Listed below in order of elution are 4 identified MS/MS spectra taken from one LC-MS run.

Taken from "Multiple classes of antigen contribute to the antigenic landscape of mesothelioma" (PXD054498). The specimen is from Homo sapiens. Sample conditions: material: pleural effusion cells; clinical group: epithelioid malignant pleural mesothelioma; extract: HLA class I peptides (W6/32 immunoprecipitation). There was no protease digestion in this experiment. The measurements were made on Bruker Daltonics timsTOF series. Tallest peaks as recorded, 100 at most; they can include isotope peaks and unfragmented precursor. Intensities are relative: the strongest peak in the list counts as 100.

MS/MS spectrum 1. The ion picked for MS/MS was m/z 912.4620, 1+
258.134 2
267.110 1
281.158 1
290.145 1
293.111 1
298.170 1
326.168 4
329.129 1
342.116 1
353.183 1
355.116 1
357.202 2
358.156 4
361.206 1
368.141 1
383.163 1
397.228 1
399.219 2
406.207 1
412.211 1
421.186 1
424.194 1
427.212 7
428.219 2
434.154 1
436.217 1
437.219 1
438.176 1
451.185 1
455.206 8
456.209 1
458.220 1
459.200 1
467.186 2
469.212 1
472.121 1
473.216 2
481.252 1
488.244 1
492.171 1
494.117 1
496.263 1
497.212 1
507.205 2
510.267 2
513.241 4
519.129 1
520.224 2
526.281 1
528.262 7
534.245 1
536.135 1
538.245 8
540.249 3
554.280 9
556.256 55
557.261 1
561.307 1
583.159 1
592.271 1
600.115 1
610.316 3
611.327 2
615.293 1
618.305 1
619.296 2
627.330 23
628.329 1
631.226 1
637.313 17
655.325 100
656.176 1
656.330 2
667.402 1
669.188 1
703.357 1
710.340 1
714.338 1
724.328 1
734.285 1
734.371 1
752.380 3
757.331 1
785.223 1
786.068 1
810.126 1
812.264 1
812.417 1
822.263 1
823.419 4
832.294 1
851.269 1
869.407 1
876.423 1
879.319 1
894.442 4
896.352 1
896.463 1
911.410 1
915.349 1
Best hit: TPVEEVPAA
Posterior probability: 99%
Other contenders: none
Error: -5.8 ppm
Matched intensity: 79%
Cleavages seen: 7 of 8
Protein's organism: Homo sapiens
Residues whose order the peaks leave open: T1-P2
Assigned peaks: 258.134 [y3]; 357.202 [y4]; 615.293 [y6]; 714.338 [y7]; 298.170 [b3]; 427.212 [b4]; 556.256 [b5]; 655.325 [b6]; 752.380 [b7]; 823.419 [b8]; 538.245 [b5-H2O]; 637.313 [b6-H2O]; 734.371 [b7-H2O]; 399.219 [a4]; 528.262 [a5]; 627.330 [a6]; 894.442 [prec-H2O]; 326.168 [internal PVE]; 358.156 [internal VEE]; 455.206 [internal PVEE]; 554.280 [internal PVEEV]; 428.219 [b4 isotope]; 456.209 [internal PVEE isotope]; 557.261 [b5 isotope]; 628.329 [a6 isotope]; 656.330 [b6 isotope]

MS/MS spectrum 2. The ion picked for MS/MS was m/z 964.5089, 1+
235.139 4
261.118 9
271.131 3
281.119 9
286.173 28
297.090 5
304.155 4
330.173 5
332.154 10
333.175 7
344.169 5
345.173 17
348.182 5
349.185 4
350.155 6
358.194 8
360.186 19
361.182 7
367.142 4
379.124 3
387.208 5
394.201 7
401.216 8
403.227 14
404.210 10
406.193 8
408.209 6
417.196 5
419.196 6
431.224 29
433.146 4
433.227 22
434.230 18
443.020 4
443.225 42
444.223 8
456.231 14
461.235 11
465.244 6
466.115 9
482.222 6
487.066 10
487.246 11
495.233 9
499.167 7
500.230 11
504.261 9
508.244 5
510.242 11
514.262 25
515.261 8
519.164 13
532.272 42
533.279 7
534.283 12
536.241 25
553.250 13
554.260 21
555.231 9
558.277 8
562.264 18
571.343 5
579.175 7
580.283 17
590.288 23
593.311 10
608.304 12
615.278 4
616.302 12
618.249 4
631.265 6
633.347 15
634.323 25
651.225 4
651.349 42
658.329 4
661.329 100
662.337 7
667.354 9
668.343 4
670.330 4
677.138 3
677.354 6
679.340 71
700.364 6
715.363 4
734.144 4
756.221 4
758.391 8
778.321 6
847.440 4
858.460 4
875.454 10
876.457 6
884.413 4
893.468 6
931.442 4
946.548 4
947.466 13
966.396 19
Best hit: APYVTFPVA
Posterior probability: 99%
Other contenders: none
Error: -5.1 ppm
Matched intensity: 43%
Cleavages seen: 6 of 8
Protein's organism: Homo sapiens
Residues whose order the peaks leave open: P2-Y3, P7-V8
Assigned peaks: 286.173 [y3]; 534.283 [y5]; 633.347 [y6]; 893.468 [y8]; 332.154 [b3]; 431.224 [b4]; 532.272 [b5]; 679.340 [b6]; 875.454 [b8]; 514.262 [b5-H2O]; 661.329 [b6-H2O]; 758.391 [b7-H2O]; 304.155 [a3]; 403.227 [a4]; 651.349 [a6]; 947.466 [prec-NH3]; 330.173 [internal VTF-H2O]; 348.182 [internal VTF]; 360.186 [internal PYV]; 461.235 [internal PYVT]; 608.304 [internal PYVTF]; 515.261 [b5-H2O isotope]; 533.279 [b5 isotope]; 662.337 [b6-H2O isotope]; 876.457 [b8 isotope]

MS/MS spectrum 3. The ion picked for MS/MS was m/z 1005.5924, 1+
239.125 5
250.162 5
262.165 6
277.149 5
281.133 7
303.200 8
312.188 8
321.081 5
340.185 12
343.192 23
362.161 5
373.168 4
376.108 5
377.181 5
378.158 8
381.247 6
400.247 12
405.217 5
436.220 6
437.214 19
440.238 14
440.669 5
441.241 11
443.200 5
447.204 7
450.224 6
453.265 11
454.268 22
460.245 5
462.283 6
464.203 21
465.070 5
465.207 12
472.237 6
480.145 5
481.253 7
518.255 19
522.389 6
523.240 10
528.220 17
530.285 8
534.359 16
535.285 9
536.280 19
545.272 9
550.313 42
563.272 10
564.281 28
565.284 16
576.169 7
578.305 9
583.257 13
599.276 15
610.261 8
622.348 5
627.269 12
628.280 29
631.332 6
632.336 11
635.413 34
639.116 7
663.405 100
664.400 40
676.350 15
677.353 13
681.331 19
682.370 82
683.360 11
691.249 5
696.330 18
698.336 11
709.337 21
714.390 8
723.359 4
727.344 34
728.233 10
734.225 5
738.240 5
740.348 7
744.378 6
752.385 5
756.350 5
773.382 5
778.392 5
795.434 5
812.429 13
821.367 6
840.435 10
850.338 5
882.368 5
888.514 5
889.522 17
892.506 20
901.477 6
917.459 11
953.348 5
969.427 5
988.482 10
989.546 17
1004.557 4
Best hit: IPLPLEPQV
Posterior probability: 99%
Other contenders: none
Error: -5.5 ppm
Matched intensity: 33%
Cleavages seen: 6 of 8
Protein's organism: Homo sapiens
Residues whose order the peaks leave open: P4-L5, P7-Q8
Assigned peaks: 343.192 [y3]; 472.237 [y4]; 682.370 [y6]; 795.434 [y7]; 892.506 [y8]; 534.359 [b5]; 663.405 [b6]; 888.514 [b8]; 635.413 [a6]; 340.185 [internal PLE]; 453.265 [internal LPLE]; 550.313 [internal PLPLE]; 565.284 [internal PLEPQ]; 664.400 [b6 isotope]

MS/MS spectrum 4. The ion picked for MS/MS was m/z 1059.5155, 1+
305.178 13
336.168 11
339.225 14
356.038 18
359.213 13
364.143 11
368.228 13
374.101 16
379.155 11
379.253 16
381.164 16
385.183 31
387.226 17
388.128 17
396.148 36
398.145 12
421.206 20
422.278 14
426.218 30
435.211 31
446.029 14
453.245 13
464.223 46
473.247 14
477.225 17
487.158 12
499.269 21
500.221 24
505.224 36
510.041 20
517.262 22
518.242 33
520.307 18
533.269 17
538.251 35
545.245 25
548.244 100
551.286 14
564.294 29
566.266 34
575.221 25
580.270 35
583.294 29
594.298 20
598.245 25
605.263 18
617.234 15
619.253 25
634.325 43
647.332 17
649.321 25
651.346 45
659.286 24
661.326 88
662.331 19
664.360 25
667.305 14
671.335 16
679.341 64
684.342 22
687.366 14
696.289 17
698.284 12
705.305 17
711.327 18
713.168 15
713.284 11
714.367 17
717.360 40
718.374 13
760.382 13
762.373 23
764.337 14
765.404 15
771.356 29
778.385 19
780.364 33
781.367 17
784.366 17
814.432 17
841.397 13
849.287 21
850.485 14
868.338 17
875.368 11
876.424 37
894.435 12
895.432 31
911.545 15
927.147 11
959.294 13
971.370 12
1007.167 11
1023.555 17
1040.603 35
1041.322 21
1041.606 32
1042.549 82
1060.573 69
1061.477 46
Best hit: MYTLGITNF
Posterior probability: 99%
Other contenders: none
Error: -2.3 ppm
Matched intensity: 26%
Cleavages seen: 7 of 8
Protein's organism: Homo sapiens
Residues whose order the peaks leave open: M1-Y2
Assigned peaks: 381.164 [y3]; 551.286 [y5]; 664.360 [y6]; 765.404 [y7]; 396.148 [b3]; 566.266 [b5]; 679.341 [b6]; 780.364 [b7]; 894.435 [b8]; 477.225 [y4-NH3]; 533.269 [y5-H2O]; 647.332 [y6-NH3]; 548.244 [b5-H2O]; 661.326 [b6-H2O]; 762.373 [b7-H2O]; 876.424 [b8-H2O]; 651.346 [a6]; 662.331 [b6-H2O isotope]; 781.367 [b7 isotope]